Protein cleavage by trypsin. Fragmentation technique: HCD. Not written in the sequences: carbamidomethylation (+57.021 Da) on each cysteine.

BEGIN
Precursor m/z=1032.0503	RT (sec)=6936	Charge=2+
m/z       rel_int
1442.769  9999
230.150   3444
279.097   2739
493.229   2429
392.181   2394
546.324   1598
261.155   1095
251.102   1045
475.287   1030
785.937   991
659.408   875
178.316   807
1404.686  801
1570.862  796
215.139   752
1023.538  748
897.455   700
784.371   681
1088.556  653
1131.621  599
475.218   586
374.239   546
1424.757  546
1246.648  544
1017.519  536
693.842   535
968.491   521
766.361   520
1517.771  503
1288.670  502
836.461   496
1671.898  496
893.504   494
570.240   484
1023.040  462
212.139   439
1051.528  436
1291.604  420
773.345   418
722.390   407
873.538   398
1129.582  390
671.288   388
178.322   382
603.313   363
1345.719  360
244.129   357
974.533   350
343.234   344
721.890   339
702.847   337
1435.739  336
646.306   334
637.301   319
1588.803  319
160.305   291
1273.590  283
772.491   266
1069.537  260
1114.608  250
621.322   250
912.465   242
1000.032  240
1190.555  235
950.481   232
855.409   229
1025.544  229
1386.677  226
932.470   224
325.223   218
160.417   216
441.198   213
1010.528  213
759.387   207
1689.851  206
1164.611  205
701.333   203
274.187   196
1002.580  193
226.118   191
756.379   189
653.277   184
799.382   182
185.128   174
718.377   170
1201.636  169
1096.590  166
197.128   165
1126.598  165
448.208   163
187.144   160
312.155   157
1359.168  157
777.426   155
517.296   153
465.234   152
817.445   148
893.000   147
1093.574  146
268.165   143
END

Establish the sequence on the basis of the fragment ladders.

Converting the precursor at m/z 1032.0503 (2+) to neutral mass gives 2062.086 Da.

y-ion series, C-terminus onward, starting at 19.018 (water plus a proton):
y2 261.155: +242.137 = a gap that could be E + L/I, or K + N
y3 374.239: +113.084 = L/I
y4 475.287: +101.048 = T
y5 546.324: +71.037 = A
y6 659.408: +113.084 = L/I
y7 772.491: +113.083 = L/I
y8 873.538: +101.047 = T
y9 1002.580: +129.042 = E
y10 1131.621: +129.041 = E
y11 1246.648: +115.027 = D
y12 1345.719: +99.071 = V
y13 1442.769: +97.050 = P
y14 1570.862: +128.093 = K
Delta mass, final y ion to intact peptide (MH+): 492.23 = a stretch of undetermined residues

b series, reading in from the N-terminus, initial value a proton (1.007):
b2 279.097: +278.090 = a gap that could be D + Y, or F + M, or M + M(+15.99)
b3 392.181: +113.084 = L/I
b4 493.229: +101.048 = T
b5 621.322: +128.093 = K
b6 718.377: +97.055 = P
b7 817.445: +99.068 = V
b8 932.470: +115.025 = D
b10 1190.555: +258.085 = possibly E + E
b11 1291.604: +101.049 = T
b12 1404.686: +113.082 = L/I
b13 1517.771: +113.085 = L/I
b14 1588.803: +71.032 = A
b15 1689.851: +101.048 = T
What remains between the final b ion and the whole peptide (MH+, less water)? 355.23 = a stretch of undetermined residues

Combined: {278.090}LTKPVDEETLLATL{242.137}. These steps give only the mass of each gap. L is written for L/I.

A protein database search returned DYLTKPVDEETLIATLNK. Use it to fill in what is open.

278.090: DY, 278.090 by calculation
242.137: NK, 242.138 by calculation
Peptide mass: 2062.083 Da (calculated).

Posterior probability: 0.99
Annotation: 185.128 internal-IA, 187.144 internal-LT-CO, 197.128 internal-PV, 212.139 internal-TK-H2O, 215.139 internal-LT, 230.150 internal-TK, 244.129 y2-NH3, 251.102 a2, 261.155 y2, 279.097 b2, 312.155 internal-PVD, 325.223 internal-KPV, 343.234 internal-LTK, 374.239 y3, 392.181 b3, 441.198 internal-PVDE, 465.234 a4, 475.218 b4-H2O, 475.287 y4, 493.229 b4, 546.324 y5, 570.240 internal-PVDEE, 603.313 b5-H2O, 621.322 b5, 637.301 b11-H2O²⁺, 646.306 b11²⁺, 659.408 y6, 671.288 internal-PVDEET, 693.842 b12-H2O²⁺, 702.847 b12²⁺, 718.377 b6, 721.890 y13²⁺, 722.390 y13²⁺ M+1, 759.387 b13²⁺, 772.491 y7, 777.426 y14-NH3²⁺, 785.937 y14²⁺, 817.445 b7, 836.461 y15²⁺, 873.538 y8, 893.000 y16²⁺, 932.470 b8, 950.481 b17-NH3²⁺, 974.533 y17²⁺, 1002.580 y9, 1023.040 prec-H2O²⁺, 1023.538 prec-NH3²⁺, 1131.621 y10, 1190.555 b10, 1246.648 y11, 1273.590 b11-H2O, 1291.604 b11, 1345.719 y12, 1386.677 b12-H2O, 1404.686 b12, 1424.757 y13-H2O, 1442.769 y13, 1517.771 b13, 1570.862 y14, 1588.803 b14, 1689.851 b15